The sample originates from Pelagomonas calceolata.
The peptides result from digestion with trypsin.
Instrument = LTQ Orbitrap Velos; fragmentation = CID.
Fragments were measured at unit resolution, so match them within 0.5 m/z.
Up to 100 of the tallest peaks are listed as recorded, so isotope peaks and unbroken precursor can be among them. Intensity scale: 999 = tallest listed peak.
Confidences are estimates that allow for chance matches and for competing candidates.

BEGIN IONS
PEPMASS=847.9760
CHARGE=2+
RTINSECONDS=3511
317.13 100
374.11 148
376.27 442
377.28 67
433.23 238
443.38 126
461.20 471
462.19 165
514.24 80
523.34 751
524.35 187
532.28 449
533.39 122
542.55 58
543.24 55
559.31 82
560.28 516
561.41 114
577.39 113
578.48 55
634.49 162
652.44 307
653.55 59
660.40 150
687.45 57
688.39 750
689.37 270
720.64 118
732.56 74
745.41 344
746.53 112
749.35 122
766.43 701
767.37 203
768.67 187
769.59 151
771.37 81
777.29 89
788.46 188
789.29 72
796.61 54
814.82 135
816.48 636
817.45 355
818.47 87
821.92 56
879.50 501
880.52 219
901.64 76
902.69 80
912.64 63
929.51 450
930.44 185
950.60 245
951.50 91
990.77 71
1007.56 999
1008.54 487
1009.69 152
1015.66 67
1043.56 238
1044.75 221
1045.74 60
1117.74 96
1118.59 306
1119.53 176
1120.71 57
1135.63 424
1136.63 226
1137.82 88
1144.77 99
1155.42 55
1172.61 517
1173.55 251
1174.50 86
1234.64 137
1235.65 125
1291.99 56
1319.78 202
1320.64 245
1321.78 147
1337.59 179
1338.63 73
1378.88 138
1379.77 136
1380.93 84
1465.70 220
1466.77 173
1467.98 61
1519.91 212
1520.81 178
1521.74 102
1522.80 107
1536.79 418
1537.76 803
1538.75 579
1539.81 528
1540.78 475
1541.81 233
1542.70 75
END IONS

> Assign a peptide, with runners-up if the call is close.
  (tmt)-SGSVQGALNEFK(tmt) [0.99]

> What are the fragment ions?
376.27 → y1
523.34 → y2
652.44 → y3
766.43 → y4
879.50 → y5
950.60 → y6
1007.56 → y7
1135.63 → y8
1234.64 → y9
1321.78 → y10
1378.88 → y11
317.13 → b1
374.11 → b2
461.20 → b3
560.28 → b4
688.39 → b5
745.41 → b6
816.48 → b7
929.51 → b8
1043.56 → b9
1172.61 → b10
1319.78 → b11
749.35 → y4-17
912.64 → b8-17
433.23 → a3
532.28 → a4
660.40 → a5
788.46 → a7
1015.66 → a9
377.28 → y1+i
462.19 → b3+i
524.35 → y2+i
561.41 → b4+i
653.55 → y3+i
689.37 → b5+i
746.53 → b6+i
767.37 → y4+i
817.45 → b7+i
880.52 → y5+i
930.44 → b8+i
951.50 → y6+i
1008.54 → y7+i
1136.63 → y8+i
1173.55 → b10+i
1235.65 → y9+i
1379.77 → y11+i

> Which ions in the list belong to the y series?
y1, y2, y3, y4, y5, y6, y7, y8, y9, y10 and y11.